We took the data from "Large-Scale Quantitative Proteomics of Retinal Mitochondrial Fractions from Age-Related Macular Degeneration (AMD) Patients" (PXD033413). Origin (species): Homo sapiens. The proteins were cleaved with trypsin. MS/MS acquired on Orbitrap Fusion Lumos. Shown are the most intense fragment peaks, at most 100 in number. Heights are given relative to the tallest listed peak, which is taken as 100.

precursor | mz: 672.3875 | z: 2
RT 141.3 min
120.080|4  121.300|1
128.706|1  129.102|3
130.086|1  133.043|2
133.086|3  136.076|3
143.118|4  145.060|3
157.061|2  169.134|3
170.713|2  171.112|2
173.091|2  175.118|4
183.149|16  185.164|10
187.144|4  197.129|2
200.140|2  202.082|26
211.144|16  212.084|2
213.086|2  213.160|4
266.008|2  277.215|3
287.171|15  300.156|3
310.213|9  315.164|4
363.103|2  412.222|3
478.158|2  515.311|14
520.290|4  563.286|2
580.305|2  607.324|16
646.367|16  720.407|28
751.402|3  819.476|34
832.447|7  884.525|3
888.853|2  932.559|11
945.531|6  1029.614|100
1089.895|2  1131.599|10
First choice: SGGLPLVLSMLTR, probability 99%
Intensity explained: 76%
Cleavages seen: 9 of 12
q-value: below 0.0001
From protein: Ubiquitin carboxyl-terminal hydrolase 9X (USP9X, Q93008)
Neutral mass: 1342.760 Da
Order taken from the database: S1-G2, M10-T12
Fragment ions: 175.118 (y1); 520.290 (y4); 607.324 (y5); 720.407 (y6); 819.476 (y7); 932.559 (y8); 1029.614 (y9); 515.311 (y9^2); 145.060 (b2); 202.082 (b3); 315.164 (b4); 412.222 (b5); 287.171 (a4); 143.118 (GL-28 internal); 171.112 (GL internal); 183.149 (LP-28 internal); 185.164 (LV-28 internal); 211.144 (LP internal); 213.160 (LV internal); 310.213 (PLV internal)